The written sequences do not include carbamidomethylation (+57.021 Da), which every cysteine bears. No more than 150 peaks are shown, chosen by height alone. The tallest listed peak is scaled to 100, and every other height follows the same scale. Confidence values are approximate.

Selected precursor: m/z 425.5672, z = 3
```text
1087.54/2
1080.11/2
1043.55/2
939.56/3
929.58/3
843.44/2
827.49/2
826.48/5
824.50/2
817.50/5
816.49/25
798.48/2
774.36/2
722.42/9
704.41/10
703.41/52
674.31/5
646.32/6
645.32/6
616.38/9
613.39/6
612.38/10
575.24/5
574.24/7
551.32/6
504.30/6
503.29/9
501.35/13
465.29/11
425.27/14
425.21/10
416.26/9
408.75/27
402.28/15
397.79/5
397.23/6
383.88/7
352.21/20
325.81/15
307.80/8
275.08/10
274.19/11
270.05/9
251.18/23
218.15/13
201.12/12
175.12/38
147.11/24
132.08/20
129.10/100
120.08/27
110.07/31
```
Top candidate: NCAIISDVKVR - 0.99
Modifications: only the fixed ones | Explained intensity: 42% | Backbone bonds with an ion: 9 of 10 | Source protein: Lysine-specific demethylase 3B (KDM3B, Q7LBC6) | Location: 1450-1460 | Measured neutral mass: 1273.680 Da | Stretches of unproven order: N1-C2
Ions assigned: 175.12 y1; 201.12 internal-IS; 251.18 y4^2+; 274.19 y2; 275.08 b2; 352.21 y6^2+; 402.28 y3; 408.75 y7^2+; 465.29 y8^2+; 501.35 y4; 616.38 y5; 703.41 y6; 704.41 y6 isotope; 798.48 y7-18; 816.49 y7; 817.50 y7 isotope; 929.58 y8

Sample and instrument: The sample originates from Homo sapiens. The digesting enzyme was trypsin. The method of fragmentation was HCD.